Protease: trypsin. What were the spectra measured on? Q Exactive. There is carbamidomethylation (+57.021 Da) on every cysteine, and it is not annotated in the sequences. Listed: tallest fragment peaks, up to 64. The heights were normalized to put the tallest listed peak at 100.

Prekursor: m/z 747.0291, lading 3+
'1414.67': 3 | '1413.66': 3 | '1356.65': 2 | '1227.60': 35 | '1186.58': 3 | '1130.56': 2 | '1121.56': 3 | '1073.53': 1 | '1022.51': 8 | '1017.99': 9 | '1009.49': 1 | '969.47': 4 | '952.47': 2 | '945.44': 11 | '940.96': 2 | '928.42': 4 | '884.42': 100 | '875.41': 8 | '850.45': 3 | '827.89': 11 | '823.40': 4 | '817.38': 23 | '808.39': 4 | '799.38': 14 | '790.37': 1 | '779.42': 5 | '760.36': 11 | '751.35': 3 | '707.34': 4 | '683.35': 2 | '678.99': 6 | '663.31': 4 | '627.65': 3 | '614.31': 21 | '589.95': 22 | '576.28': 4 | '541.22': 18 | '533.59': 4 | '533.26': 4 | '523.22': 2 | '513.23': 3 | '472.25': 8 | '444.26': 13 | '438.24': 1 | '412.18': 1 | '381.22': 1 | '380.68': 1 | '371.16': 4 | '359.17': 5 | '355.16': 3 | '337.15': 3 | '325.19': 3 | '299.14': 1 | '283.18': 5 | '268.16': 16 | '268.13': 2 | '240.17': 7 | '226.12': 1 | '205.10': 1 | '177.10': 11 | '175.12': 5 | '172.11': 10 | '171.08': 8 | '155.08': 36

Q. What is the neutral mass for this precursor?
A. 2238.065 Da. Working: subtract the proton mass 1.00728 from the m/z, then multiply by 3.

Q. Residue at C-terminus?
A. Arginine, symbol R.

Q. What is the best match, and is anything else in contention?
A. GFPGLP(ox)GPSGEPGKQGPSGASGER (very likely)

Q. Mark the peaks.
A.
- 175.12: y1
- 576.28: y6
- 663.31: y7
- 760.36: y8
- 380.68: y8++
- 817.38: y9
- 945.44: y10
- 1073.53: y11
- 1130.56: y12
- 1227.60: y13
- 614.31: y13++
- 1356.65: y14
- 1413.66: y15
- 707.34: y15++
- 799.38: y17++
- 827.89: y18++
- 884.42: y19++
- 940.96: y20++
- 969.47: y21++
- 1017.99: y22++
- 678.99: y22+++
- 205.10: b2
- 359.17: b4
- 472.25: b5
- 928.42: y10-NH3
- 790.37: y17-H2O++
- 875.41: y19-H2O++
- 1009.49: y22-NH3++
- 808.39: b9-H2O
- 823.40: b18-H2O++
- 177.10: a2
- 444.26: a5
- 155.08: internal PG
- 171.08: internal P(ox)G
- 268.16: internal PGL
- 283.18: internal PGK
- 299.14: internal GPSG
- 355.16: internal P(ox)GPS
- 371.16: internal PSGE
- 412.18: internal P(ox)GPSG
- 438.24: internal PGLP(ox)G
- 541.22: internal P(ox)GPSGE
- 1414.67: y15 isotope